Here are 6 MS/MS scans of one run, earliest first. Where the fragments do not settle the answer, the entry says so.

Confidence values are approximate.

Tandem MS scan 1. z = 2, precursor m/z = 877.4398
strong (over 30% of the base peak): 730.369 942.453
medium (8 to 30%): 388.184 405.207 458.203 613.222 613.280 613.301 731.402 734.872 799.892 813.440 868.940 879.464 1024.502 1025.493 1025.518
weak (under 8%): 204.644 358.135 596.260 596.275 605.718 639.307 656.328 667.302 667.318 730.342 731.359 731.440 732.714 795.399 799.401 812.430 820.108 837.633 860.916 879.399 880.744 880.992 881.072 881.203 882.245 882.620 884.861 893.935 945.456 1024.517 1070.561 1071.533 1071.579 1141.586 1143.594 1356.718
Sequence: GVEGGNVAKPDPEVTER
Match confidence: 0.90
Calculated monoisotopic mass: 1752.8642 Da | From protein: Hemopexin (HPX, Q3SZV7) | Organism: Bos taurus
Annotation: 730.369 = y(6); 942.453 = y(8); 613.301 = b(7); 734.872 = y(14)++; 868.940 = prec-NH3++; 388.184 = y(3)-NH3; 405.207 = y(3); 1024.502 = b(11); 795.399 = b(9)-NH3; 1141.586 = y(10); 358.135 = int. EGGN; 812.430 = b(9); 1070.561 = y(9); 799.401 = y(15)++; 596.275 = b(7)-NH3; 667.302 = b(8)-NH3

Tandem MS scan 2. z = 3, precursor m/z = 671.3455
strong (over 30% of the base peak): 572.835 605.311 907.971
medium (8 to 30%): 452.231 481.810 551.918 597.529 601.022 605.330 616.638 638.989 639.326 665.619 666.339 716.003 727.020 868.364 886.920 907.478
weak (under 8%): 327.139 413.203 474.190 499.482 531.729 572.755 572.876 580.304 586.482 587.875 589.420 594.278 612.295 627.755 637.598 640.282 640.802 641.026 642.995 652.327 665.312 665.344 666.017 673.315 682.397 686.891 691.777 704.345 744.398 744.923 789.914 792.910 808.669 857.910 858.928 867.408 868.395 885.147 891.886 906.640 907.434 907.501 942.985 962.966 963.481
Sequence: PTPNDDLDPGTRKPVSFR
Match confidence: 0.70
Other contenders: other 0.30
Annotation: 572.835 = y(10)++; 605.311 = y(16)+++; 605.330 = y(5); 639.326 = y(17)+++ isotope; 907.478 = y(16)++; 868.364 = b(8); 638.989 = y(17)+++; 665.344 = prec-H2O+++; 744.398 = y(13)++; 792.910 = y(14)-H2O++; 686.891 = y(12)++; 704.345 = b(13)++; 858.928 = y(15)++

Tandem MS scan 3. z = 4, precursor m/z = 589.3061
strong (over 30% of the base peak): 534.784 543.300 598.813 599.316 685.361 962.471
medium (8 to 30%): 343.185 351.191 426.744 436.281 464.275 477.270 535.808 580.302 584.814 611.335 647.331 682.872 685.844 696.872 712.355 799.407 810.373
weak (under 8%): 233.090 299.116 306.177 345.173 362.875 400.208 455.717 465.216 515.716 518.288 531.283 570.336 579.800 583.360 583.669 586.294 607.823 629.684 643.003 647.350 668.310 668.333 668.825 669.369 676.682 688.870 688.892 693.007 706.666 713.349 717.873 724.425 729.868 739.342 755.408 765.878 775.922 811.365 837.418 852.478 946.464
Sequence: RGHLFLQTDQPVYNPGQQ[Deamidated]VR
Match confidence: 0.55
Other contenders: RGHLFLQTDQPVYNPGQ[Deamidated]QVR 0.40
Localization is not certain.
From protein: Complement component 4A (C4A, A0AAA9S3H4) | Organism: Bos taurus
Annotation, taking the likeliest candidate: 685.361 = y(6); 599.316 = b(10)++ isotope; 598.813 = b(10)++; 962.471 = y(8); 534.784 = b(9)++; 343.185 = y(6)++; 799.407 = y(7); 696.872 = b(12)++; 426.744 = b(7)++; 584.814 = prec-H2O++++; 647.331 = b(11)++; 611.335 = b(5); 464.275 = b(4); 477.270 = b(8)++; 436.281 = a(4); 351.191 = b(3); 724.425 = b(6); 531.283 = y(4); 306.177 = b(5)++; 400.208 = y(7)++; 852.478 = b(7); 579.800 = y(10)++; 668.333 = y(6)-NH3

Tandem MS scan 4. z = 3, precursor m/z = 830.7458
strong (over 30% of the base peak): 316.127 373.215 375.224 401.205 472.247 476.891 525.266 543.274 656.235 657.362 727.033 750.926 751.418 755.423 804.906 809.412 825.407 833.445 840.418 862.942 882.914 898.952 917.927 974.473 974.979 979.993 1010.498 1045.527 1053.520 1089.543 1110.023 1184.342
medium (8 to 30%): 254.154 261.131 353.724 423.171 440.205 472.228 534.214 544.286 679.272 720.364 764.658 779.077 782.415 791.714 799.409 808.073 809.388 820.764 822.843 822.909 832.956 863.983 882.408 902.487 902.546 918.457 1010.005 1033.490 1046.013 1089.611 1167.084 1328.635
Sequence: ASLEAAIADAEQ[Deamidated]RGEM[Oxidation]AVKDAQAK
Match confidence: 0.40
Other contenders: ASLEAAIADAEQRGEM[Oxidation]AVKDAQ[Deamidated]AK 0.40; other 0.20
Localization is not certain.
Annotation, taking the likeliest candidate: 809.412 = prec-CH4SO+++; 974.979 = y(18)++ isotope; 979.993 = b(19)++; 1110.023 = y(21)++; 917.927 = y(17)++; 472.247 = b(5); 543.274 = b(6); 401.205 = b(4); 882.914 = y(16)++ isotope; 974.473 = y(18)++; 1045.527 = y(20)++; 525.266 = b(6)-H2O; 1089.543 = y(10)-NH3; 882.408 = y(16)++; 254.154 = b(3)-H2O; 1010.005 = y(19)++

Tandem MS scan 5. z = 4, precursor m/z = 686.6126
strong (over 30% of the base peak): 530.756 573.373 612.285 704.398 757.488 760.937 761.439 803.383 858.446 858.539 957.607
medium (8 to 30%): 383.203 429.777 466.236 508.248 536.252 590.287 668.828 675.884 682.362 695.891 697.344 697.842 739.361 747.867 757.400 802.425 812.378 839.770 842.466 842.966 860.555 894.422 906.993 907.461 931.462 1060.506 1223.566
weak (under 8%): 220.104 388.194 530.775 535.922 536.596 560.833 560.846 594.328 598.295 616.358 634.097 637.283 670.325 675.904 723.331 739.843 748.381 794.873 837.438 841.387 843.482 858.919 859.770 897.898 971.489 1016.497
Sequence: unidentified

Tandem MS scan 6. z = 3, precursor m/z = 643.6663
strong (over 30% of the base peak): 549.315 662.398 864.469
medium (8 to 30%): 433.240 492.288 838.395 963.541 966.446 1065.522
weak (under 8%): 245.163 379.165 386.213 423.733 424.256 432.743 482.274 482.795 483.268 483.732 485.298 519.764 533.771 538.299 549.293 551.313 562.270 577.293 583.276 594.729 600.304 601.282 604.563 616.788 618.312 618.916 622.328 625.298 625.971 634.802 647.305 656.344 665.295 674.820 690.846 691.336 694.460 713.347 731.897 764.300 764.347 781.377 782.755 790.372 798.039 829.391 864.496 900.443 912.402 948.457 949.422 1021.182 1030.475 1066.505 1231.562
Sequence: LSTTTNYGQVW[Oxidation]IGGFIR
Match confidence: 0.90
Calculated monoisotopic mass: 1927.9792 Da | From protein: PRG3 protein (PRG3, A4IFU0) | Organism: Bos taurus
Annotation: 549.315 = y(5); 662.398 = y(6); 864.469 = y(7); 492.288 = y(4); 1065.522 = b(10); 966.446 = b(9); 963.541 = y(8); 838.395 = b(8); 432.743 = y(7)++; 948.457 = b(9)-H2O; 600.304 = b(6)-H2O; 482.274 = y(8)++; 949.422 = b(9)-NH3; 781.377 = b(7); 764.347 = b(7)-NH3; 618.312 = b(6); 601.282 = b(6)-NH3; 656.344 = y(11)++

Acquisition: Biological source: Bos taurus. Digestion of the proteins employed trypsin. The measurements were made on timsTOF Pro.